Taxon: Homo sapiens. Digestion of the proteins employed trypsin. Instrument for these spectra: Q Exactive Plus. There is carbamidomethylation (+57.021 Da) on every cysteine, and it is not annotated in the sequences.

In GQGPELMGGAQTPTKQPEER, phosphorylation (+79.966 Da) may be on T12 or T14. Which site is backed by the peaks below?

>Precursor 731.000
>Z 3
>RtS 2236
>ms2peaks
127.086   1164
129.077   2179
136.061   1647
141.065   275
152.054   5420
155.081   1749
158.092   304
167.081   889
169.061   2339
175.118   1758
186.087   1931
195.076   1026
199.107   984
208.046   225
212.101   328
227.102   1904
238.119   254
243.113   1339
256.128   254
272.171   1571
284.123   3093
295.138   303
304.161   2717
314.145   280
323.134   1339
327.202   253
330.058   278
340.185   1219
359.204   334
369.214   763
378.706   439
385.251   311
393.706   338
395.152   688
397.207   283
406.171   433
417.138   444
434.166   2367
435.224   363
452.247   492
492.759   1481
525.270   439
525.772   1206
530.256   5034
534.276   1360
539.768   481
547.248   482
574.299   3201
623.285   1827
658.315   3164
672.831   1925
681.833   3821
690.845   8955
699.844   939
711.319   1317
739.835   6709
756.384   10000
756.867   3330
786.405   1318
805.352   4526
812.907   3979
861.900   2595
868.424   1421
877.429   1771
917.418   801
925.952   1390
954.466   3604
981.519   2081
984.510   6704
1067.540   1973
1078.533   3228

T12 is the modified position, so the peptide reads GQGPELMGGAQT(+79.97)PTKQPEER. Take y8++ at 492.759 and y8 at 984.510: this evidence fits T12 and not T14.

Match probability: 99%
Assignments:
- internal GP-CO, 127.086
- internal GP, 155.081
- a2, 158.092
- b2-NH3, 169.061
- y1, 175.118
- b2, 186.087
- internal PT, 199.107
- internal PE, 227.102
- internal GPE, 284.123
- y2, 304.161
- internal GGAQ, 314.145
- b4-NH3, 323.134
- internal PTK, 327.202
- internal PEL, 340.185
- y6++, 393.706
- internal GPEL, 397.207
- y7-H2O++, 435.224
- y8++, 492.759
- y4, 530.256
- y9-H3PO4++, 534.276
- y5, 658.315
- y13-H3PO4++, 690.845
- y12++, 711.319
- y13++, 739.835
- y6, 786.405
- y14++, 805.352
- y15-H3PO4++, 812.907
- y15++, 861.900
- y16-H3PO4++, 877.429
- y16-H2O++, 917.418
- y17-H3PO4++, 925.952
- y18-H3PO4++, 954.466
- y8, 984.510
- y9-H3PO4, 1067.540